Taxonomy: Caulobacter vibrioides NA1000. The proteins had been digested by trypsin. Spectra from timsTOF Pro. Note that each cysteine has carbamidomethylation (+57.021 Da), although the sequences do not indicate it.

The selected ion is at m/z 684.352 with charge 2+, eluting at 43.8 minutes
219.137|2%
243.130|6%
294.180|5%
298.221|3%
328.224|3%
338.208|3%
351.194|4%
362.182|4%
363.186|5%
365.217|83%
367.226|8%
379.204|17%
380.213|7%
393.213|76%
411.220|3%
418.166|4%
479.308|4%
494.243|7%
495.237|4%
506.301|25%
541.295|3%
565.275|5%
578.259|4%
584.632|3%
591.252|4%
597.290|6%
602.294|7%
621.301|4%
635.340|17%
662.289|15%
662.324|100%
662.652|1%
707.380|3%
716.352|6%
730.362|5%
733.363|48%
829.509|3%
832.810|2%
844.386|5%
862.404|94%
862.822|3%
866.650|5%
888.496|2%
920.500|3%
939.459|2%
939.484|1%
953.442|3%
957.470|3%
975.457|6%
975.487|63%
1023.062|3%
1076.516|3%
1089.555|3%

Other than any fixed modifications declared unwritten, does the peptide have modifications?
Yes, it carries cyclisation to pyroglutamate on the N-terminus.

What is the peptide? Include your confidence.
(-17.03)-QPAILEAPADFGR (firm)

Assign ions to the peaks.
662.324	y6
862.404	y8
365.217	a4
393.213	b4
975.487	y9
733.363	y7
506.301	b5
379.204	y3
635.340	b6
494.243	y4
844.386	y8-H2O
565.275	y5
362.182	y3-NH3
957.470	y9-H2O

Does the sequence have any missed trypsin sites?
No site was missed.

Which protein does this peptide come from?
N5-carboxyaminoimidazole ribonucleotide synthase (purK, A0A0H3CBG8), residues 179 to 191.

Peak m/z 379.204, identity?
m/z 379.204 represents y3, namely the last 3 residues (FGR), charge 1+.

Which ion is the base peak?
The peak at m/z 662.324 is the ion y6, which here means the last 6 residues (PADFGR), charge 1+.